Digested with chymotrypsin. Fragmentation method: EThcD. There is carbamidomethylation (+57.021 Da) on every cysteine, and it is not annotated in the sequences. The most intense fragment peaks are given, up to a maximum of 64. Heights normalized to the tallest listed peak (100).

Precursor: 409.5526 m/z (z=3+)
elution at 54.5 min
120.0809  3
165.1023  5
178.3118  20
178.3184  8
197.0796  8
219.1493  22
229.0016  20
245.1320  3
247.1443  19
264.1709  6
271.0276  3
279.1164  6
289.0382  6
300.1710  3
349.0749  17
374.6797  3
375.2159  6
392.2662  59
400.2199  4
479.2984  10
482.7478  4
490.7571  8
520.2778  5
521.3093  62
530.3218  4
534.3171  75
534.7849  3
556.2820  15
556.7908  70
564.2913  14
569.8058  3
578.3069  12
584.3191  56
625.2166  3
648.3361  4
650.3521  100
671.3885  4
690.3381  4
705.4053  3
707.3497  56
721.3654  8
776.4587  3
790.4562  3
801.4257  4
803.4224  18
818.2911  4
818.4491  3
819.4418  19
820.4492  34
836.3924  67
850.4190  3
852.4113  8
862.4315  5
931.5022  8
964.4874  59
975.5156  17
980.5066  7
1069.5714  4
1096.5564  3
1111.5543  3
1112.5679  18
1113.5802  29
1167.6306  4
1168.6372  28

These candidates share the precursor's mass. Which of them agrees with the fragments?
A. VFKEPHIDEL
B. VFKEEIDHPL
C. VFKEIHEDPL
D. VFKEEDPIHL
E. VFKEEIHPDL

Answer D: VFKEEDPIHL.

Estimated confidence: 99%
Fragment assignments: c5+ at 650.3521; c9++ at 556.7908; z7+ at 836.3924; c4+ at 521.3093; z8+ at 964.4874; c3+ at 392.2662; z6+ at 707.3497; a2+ at 219.1493; b2+ at 247.1443; c9+ at 1112.5679; c8+ at 975.5156; z9++ at 556.2820; y9++ at 564.2913; z5+ at 578.3069; y4+ at 479.2984; y7+ at 852.4113; y8++ at 490.7571; y8+ at 980.5066; c2+ at 264.1709; c7+ at 862.4315; z8++ at 482.7478; imm(F) at 120.0809; b6++ at 374.6797; z9+ at 1111.5543